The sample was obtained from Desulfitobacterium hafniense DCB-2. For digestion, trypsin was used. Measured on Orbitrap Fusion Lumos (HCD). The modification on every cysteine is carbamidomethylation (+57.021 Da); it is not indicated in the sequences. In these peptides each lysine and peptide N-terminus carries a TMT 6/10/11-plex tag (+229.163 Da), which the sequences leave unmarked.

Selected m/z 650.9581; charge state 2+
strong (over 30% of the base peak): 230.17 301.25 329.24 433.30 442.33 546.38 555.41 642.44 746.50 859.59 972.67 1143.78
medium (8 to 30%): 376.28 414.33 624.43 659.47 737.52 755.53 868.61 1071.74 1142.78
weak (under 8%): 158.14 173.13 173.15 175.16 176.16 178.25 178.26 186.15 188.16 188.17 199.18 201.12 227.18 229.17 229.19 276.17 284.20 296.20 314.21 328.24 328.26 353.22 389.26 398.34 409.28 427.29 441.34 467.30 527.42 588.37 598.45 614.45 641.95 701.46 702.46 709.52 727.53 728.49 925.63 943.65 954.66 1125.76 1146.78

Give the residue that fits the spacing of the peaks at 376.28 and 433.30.
Gap: 57.02 | Match: glycine (G) | Residue mass: 57.02

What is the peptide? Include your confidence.
VIISILGK (99%)

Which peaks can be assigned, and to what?
173.13 internal IS-CO | 199.18 internal II-CO | 201.12 internal IS | 227.18 internal II | 230.17 whole tag | 284.20 internal ILG | 296.20 internal IIS-H2O | 301.25 a1 | 314.21 internal IIS | 329.24 b1 | 376.28 y1 | 414.33 a2 | 427.29 internal IISI | 433.30 y2 | 442.33 b2 | 527.42 a3 | 546.38 y3 | 555.41 b3 | 614.45 a4 | 624.43 b4-H2O | 641.95 precursor-H2O++ | 642.44 b4 | 659.47 y4 | 727.53 a5 | 728.49 y5-H2O | 737.52 b5-H2O | 746.50 y5 | 755.53 b5 | 859.59 y6 | 868.61 b6 | 925.63 b7 | 954.66 y7-H2O | 972.67 y7

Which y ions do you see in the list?
y1, y2, y3, y4, y5, y6 and y7.

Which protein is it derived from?
UPF0237 protein Dhaf_1126 (Dhaf_1126, B8FZW2), residues 13 to 20.

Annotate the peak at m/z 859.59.
The peak at m/z 859.59 is the ion y6, which here means the last 6 residues (ISILGK), charge 1+.

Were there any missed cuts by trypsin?
None were missed.